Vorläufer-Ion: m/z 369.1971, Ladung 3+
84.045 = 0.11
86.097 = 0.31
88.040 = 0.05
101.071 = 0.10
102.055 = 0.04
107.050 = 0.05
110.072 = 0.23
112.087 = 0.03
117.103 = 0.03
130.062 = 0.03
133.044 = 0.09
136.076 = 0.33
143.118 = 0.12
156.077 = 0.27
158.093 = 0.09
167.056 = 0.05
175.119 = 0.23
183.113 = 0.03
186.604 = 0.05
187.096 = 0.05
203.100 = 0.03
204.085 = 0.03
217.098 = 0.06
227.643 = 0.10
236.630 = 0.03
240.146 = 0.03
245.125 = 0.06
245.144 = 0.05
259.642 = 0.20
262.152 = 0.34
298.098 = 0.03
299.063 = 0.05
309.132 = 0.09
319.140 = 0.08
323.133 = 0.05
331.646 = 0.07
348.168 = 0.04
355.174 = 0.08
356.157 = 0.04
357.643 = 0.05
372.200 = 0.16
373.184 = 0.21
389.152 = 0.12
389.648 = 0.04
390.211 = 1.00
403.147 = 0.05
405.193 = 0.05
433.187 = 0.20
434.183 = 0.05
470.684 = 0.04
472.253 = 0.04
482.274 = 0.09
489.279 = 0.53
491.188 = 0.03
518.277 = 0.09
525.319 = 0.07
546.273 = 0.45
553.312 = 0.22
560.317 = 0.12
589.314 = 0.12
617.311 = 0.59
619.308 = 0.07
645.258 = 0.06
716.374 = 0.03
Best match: M(ox)RELAVQSR
Probability: 99%
Formula: C44H80N16O15S | Mass error: -1.4 ppm | Intensity explained: 67% | Bonds covered: 6 of 8 | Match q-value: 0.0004 | Protein match: Flagellin (fliC, Q884Y7) | Neutral mass: 1104.569 Da
Peak labels:
175.119  y1+
262.152  y2+
390.211  y3+
489.279  y4+
245.144  y4++
560.317  y5+
433.187  b3+
217.098  b3++
546.273  b4+
617.311  b5+
716.374  b6+
158.093  y1-NH3+
245.125  y2-NH3+
372.200  y3-H2O+
373.184  y3-NH3+
186.604  y3-H2O++
187.096  y3-NH3++
472.253  y4-NH3+
236.630  y4-NH3++
240.146  b2-CH4SO+
482.274  b4-CH4SO+
553.312  b5-CH4SO+
405.193  a3+
518.277  a4+
589.314  a5+
84.045  E-H2O immonium
86.097  L/I immonium
101.071  Q immonium
102.055  E immonium
112.087  R-NH3 immonium

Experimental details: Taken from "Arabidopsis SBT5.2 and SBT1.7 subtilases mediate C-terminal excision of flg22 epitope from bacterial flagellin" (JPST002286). Protease: trypsin. Instrument used: Q Exactive. Fragmentation used: HCD.